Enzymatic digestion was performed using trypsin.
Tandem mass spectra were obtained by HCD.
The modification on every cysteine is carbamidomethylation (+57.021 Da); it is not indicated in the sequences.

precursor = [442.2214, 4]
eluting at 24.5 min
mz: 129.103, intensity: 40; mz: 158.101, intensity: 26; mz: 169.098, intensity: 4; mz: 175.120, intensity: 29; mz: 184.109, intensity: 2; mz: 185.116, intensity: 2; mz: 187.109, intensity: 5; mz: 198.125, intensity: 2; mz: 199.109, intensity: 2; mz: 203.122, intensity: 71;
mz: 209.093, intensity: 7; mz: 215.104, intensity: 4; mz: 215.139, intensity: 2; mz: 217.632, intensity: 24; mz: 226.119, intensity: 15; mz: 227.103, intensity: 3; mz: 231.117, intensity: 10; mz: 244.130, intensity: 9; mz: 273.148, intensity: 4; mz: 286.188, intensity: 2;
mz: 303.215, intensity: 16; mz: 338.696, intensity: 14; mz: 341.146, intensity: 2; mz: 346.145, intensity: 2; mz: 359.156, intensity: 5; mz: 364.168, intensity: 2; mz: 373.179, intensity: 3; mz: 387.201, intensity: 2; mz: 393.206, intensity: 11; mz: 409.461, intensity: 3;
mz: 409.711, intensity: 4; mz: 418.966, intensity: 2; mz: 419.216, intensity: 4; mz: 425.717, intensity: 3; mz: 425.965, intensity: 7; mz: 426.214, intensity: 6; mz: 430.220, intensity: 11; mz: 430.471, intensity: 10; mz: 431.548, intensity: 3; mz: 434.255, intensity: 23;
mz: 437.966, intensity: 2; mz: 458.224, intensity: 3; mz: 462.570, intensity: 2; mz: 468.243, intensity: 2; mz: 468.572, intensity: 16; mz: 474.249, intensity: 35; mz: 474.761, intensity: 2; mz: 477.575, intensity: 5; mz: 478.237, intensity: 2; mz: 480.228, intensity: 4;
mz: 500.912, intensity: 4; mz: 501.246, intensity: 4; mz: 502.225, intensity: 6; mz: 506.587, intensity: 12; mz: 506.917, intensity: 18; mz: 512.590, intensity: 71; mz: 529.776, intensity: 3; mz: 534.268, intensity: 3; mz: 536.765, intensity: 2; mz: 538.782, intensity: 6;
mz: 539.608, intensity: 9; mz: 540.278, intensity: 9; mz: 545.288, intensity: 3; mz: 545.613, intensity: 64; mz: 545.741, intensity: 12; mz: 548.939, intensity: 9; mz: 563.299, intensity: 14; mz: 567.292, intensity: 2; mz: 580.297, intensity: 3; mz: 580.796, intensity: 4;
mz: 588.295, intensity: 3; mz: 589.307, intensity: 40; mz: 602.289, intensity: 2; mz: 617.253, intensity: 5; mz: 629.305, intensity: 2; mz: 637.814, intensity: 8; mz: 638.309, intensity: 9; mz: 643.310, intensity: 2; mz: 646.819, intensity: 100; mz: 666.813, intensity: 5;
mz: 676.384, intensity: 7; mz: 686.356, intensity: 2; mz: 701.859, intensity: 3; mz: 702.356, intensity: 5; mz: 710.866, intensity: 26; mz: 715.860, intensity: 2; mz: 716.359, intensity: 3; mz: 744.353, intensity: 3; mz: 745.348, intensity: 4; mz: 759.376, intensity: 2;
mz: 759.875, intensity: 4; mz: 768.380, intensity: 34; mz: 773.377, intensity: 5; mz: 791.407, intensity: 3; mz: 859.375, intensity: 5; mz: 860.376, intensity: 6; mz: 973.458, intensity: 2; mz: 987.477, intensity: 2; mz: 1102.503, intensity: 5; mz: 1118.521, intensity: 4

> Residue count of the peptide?
14 residues in total.

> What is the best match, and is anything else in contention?
1. MVDKDTERDIEMKR [99%]

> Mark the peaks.
175.120 is y1, 303.215 is y2, 434.255 is y3, 217.632 is y3^2+, 563.299 is y4, 676.384 is y5, 338.696 is y5^2+, 791.407 is y6, 538.782 is y8^2+, 589.307 is y9^2+, 393.206 is y9^3+, 646.819 is y10^2+, 431.548 is y10^3+, 710.866 is y11^2+, 474.249 is y11^3+, 768.380 is y12^2+, 512.590 is y12^3+, 545.613 is y13^3+, 409.461 is y13^4+, 231.117 is b2, 346.145 is b3, 364.168 is b9^3+, 602.289 is b10^2+, 666.813 is b11^2+, 286.188 is y2-NH3, 545.288 is y4-H2O, 273.148 is y4-H2O^2+, 387.201 is y6-H2O^2+, 529.776 is y8-H2O^2+, 580.297 is y9-H2O^2+, 580.796 is y9-NH3^2+, 637.814 is y10-H2O^2+, 638.309 is y10-NH3^2+, 701.859 is y11-H2O^2+, 702.356 is y11-NH3^2+, 759.376 is y12-H2O^2+, 203.122 is a2, 437.966 is precursor-NH3^4+, 187.109 is internal VD-CO, 215.104 is internal VD, 244.130 is internal DK, 359.156 is internal DKD, 458.224 is internal VDKD, 502.225 is internal DTER, 409.711 is y13^4+ isotope, 759.875 is y12-H2O^2+ isotope